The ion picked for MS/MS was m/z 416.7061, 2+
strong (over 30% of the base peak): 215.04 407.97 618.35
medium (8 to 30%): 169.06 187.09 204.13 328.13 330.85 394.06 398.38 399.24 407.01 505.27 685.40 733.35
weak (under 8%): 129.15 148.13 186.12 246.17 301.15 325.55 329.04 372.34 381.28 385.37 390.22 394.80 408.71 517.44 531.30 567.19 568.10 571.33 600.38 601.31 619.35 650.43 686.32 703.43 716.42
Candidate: VDIKDNE
Est. probability: 99%
Modifications: none | Chemical formula: C34H57N9O15 | Calculated mass: 831.3974 Da | Intensity explained: 66% | Bonds covered: 5 of 6 | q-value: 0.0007 | Taxon: Clostridioides difficile | Order not shown by the fragments: K4-D5
Assignments:
148.13 → y1
187.09 → a2
215.04 → b2
328.13 → b3
407.97 → p-H2O++
505.27 → y4
571.33 → b5
600.38 → y5-H2O
601.31 → y5-NH3
618.35 → y5
619.35 → y5 M+1
685.40 → b6
686.32 → b6 M+1
716.42 → y6-NH3
733.35 → y6

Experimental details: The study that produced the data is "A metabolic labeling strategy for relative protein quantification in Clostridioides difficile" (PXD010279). Organism of origin: Clostridioides difficile 630. The sample: strain: 630Δerm; material: cells; extract: cytosolic protein fraction; medium: brain heart infusion (BHI) complex medium; time: late exponential phase; internal standard: 15N-labelled cells grown on 15N-CDCM. Digestion was done with trypsin. Run on LTQ Orbitrap Velos, fragmented with CID. Fragments were measured at unit resolution, so match them within 0.5 m/z.